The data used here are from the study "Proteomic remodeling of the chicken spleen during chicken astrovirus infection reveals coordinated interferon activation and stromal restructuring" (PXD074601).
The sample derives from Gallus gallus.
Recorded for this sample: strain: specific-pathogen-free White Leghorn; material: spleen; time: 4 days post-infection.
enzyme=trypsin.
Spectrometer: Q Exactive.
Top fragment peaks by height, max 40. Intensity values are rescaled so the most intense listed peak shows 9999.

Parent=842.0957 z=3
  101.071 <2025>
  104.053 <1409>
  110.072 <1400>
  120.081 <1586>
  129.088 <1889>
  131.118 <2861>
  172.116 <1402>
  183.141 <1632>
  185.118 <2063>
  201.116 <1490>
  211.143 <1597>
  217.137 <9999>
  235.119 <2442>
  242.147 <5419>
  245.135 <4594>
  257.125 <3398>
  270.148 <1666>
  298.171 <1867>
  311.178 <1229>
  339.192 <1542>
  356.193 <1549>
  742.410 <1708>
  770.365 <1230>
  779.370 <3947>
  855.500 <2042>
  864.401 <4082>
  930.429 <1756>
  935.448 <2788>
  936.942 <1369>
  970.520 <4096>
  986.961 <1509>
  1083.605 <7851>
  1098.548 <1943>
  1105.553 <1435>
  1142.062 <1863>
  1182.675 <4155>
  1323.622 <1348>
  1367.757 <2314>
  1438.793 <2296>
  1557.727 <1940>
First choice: LQSPIISIDPHSMAVAPGEDATFK [90%]
Modified residues: none
Elemental formula: C112H178N28O36S
Theoretical neutral mass: 2523.2679 Da
Precursor mass error: -1.1 ppm
Explained intensity: 33%
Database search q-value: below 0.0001
Measured neutral mass: 2523.265 Da
Annotation: 864.40 is y8, 935.45 is y9, 1105.55 is y11, 1323.62 is y13, 1557.73 is y15, 779.37 is y15++, 936.94 is y18++, 1098.55 is y21++, 1142.06 is y22++, 242.15 is b2, 770.37 is y15-H2O++, 101.07 is immonium Q, 104.05 is immonium M, 110.07 is immonium H, 120.08 is immonium F